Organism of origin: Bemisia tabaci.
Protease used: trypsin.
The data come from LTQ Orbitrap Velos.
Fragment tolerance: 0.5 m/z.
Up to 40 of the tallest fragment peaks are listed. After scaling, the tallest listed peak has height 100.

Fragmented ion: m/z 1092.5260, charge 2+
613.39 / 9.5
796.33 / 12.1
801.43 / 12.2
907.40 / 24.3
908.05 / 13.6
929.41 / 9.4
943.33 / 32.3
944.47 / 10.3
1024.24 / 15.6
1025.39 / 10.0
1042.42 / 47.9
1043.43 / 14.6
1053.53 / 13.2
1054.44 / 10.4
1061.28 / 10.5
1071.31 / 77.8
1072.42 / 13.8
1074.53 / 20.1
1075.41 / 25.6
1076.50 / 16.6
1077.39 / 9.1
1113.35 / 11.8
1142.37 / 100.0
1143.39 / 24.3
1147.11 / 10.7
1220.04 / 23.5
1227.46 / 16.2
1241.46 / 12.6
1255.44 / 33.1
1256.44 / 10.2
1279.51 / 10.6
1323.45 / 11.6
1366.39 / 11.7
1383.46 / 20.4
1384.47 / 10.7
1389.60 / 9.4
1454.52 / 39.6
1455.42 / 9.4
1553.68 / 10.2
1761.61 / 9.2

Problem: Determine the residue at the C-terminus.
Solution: K = lysine.

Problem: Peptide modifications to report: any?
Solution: Nope.

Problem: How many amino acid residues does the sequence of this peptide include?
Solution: 18 amino acid residues.

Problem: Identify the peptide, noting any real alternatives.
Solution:
* EIMQEVAQLAQFDEELYK (prob. 99%)

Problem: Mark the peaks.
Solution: 796.33: y6; 929.41: b8; 943.33: y7; 944.47: y7 M+1; 1042.42: b9; 1043.43: b9 M+1; 1071.31: y8; 1072.42: y8 M+1; 1113.35: b10; 1142.37: y9; 1143.39: y9 M+1; 1241.46: b11; 1255.44: y10; 1256.44: y10 M+1; 1383.46: y11; 1384.47: y11 M+1; 1454.52: y12; 1455.42: y12 M+1; 1553.68: y13; 1761.61: b15